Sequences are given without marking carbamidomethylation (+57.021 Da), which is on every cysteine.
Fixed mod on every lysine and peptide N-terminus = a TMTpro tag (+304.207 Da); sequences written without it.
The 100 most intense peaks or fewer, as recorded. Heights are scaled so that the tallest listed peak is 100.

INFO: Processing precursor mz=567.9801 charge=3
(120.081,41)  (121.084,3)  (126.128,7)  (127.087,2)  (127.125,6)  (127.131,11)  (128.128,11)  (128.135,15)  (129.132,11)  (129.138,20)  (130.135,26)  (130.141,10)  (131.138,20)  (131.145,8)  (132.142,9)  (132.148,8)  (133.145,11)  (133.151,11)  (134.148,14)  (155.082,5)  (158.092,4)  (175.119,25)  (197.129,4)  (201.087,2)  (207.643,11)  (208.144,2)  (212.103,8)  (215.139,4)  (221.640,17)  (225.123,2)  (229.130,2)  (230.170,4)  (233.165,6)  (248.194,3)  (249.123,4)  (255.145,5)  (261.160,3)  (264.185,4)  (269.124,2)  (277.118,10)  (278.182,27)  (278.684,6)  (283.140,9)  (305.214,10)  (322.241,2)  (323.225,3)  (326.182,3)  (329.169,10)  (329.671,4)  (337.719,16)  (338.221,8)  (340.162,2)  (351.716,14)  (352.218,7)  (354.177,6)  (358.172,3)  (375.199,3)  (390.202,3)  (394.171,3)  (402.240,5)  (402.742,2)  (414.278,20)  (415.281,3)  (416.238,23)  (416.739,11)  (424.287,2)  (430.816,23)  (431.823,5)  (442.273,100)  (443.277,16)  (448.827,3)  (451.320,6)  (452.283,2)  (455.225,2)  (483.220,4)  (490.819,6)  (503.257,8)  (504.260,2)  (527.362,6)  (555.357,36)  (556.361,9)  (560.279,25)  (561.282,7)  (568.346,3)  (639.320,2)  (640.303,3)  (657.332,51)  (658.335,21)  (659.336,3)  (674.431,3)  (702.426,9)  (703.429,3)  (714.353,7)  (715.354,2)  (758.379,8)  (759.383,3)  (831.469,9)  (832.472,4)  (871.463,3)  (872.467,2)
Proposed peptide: HLFEITPGGAAER
Estimated probability: 0.99
Mods: only the fixed ones; Molecular formula: C70[13C]7H121N19[15N]2O22; Explained intensity: 86%; Cleavages seen: 10 of 12; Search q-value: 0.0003; Protein: Rho GTPase activating protein 22 (Arhgap22, A0A0G2JTT7); Taxon: Rattus norvegicus
Fragment matches: [(120.081, "imm(F)"), (121.084, "imm(F) isotope"), (126.128, "tag reporter"), (127.087, "PG-28 internal"), (127.125, "tag reporter"), (127.131, "tag reporter"), (128.128, "tag reporter"), (128.135, "tag reporter"), (129.132, "tag reporter"), (129.138, "tag reporter"), (130.135, "tag reporter"), (130.141, "tag reporter"), (131.138, "tag reporter"), (131.145, "tag reporter"), (132.142, "tag reporter"), (132.148, "tag reporter"), (133.145, "tag reporter"), (133.151, "tag reporter"), (134.148, "tag reporter"), (155.082, "PG internal"), (158.092, "y1-17"), (175.119, "y1"), (197.129, "IT-18 internal"), (201.087, "AE internal"), (212.103, "PGG internal"), (215.139, "IT internal"), (221.640, "b1^2+"), (233.165, "LF-28 internal"), (249.123, "FE-28 internal"), (261.160, "LF internal"), (277.118, "FE internal"), (278.182, "b2^2+"), (278.684, "b2^2+ isotope"), (283.140, "PGGA internal"), (305.214, "cleaved tag"), (329.169, "y7^2+"), (329.671, "y7^2+ isotope"), (351.716, "b3^2+"), (352.218, "b3^2+ isotope"), (354.177, "PGGAA internal"), (358.172, "y3-17"), (375.199, "y3"), (390.202, "LFE internal"), (414.278, "a1"), (415.281, "a1 isotope"), (416.238, "b4^2+"), (416.739, "b4^2+ isotope"), (442.273, "b1"), (443.277, "b1 isotope"), (483.220, "PGGAAE internal"), (503.257, "y5"), (504.260, "y5 isotope"), (527.362, "a2"), (555.357, "b2"), (556.361, "b2 isotope"), (560.279, "y6"), (561.282, "y6 isotope"), (639.320, "y7-18"), (640.303, "y7-17"), (657.332, "y7"), (658.335, "y7 isotope"), (659.336, "y7 2nd isotope"), (674.431, "a3"), (702.426, "b3"), (703.429, "b3 isotope"), (758.379, "y8"), (759.383, "y8 isotope"), (831.469, "b4"), (832.472, "b4 isotope"), (871.463, "y9"), (872.467, "y9 isotope")]

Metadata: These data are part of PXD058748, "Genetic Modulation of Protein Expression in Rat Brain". The sample was prepared from Rattus norvegicus. Recorded for this sample: material: whole brain. The digesting enzyme was trypsin. Instrument and fragmentation method: Orbitrap Fusion, HCD.